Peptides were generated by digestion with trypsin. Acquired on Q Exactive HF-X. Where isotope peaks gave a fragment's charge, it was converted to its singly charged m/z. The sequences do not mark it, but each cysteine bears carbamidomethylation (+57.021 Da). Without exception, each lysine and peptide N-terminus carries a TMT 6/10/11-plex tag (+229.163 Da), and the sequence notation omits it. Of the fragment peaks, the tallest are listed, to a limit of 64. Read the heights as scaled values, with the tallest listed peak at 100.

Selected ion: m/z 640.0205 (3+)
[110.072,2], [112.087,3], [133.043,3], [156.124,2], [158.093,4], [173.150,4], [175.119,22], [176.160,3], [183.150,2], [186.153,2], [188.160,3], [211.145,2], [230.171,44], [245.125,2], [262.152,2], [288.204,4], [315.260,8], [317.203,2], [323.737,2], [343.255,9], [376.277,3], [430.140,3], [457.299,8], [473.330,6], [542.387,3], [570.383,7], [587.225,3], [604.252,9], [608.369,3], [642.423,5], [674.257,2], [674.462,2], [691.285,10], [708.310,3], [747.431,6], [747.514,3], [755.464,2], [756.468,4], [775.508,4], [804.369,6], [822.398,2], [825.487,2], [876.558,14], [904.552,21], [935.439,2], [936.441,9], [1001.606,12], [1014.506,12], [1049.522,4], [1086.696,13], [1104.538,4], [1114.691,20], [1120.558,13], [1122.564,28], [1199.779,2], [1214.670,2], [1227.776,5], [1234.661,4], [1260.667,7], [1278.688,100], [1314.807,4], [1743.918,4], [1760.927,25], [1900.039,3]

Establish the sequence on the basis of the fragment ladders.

Converting the precursor at m/z 640.0205 (3+) to neutral mass gives 1917.040 Da.

y ladder, starting at 19.018 for water plus a proton, read from the C-terminus:
y1 175.119: +156.101 = R
y ion 604.252: +429.133 = an open gap
y ion 691.285: +87.033 = S
y ion 804.369: +113.084 = L/I
y ion 1014.506: +210.137 = a gap that fits L/I + P (order open)
From the end of the y ladder to the whole peptide (MH+): 903.54 = an open gap

b series, reading in from the N-terminus, initial value a proton (1.007):
b1 317.203: +316.196 = S with the terminal +229.16
b2 674.462: +357.259 = K(+229.16)
b3 775.508: +101.046 = T
b4 904.552: +129.044 = E
b5 1001.606: +97.054 = P
b6 1114.691: +113.085 = L/I
b7 1227.776: +113.085 = L/I
b8 1314.807: +87.031 = S

Result: SKTEPLLS<gap 429.133>R, incomplete where a mass is shown. Any L could be I.

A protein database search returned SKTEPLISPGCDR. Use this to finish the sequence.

429.133: PGC(+57.02)D, 429.132 by calculation
The whole peptide comes to 1917.040 Da, against 1917.040 measured.

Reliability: 99%
Marked peaks:
* 175.119 = y1
* 604.252 = y5
* 691.285 = y6
* 804.369 = y7
* 1014.506 = y9
* 317.203 = b1
* 674.462 = b2
* 775.508 = b3
* 904.552 = b4
* 1001.606 = b5
* 1114.691 = b6
* 1227.776 = b7
* 1314.807 = b8
* 158.093 = y1-NH3
* 587.225 = y5-NH3
* 674.257 = y6-NH3
* 747.514 = a3
* 876.558 = a4
* 1086.696 = a6
* 1199.779 = a7
* 430.140 = internal PGCD
* 112.087 = immonium R-NH3
* 133.043 = immonium C(cam)
* 230.171 = intact tag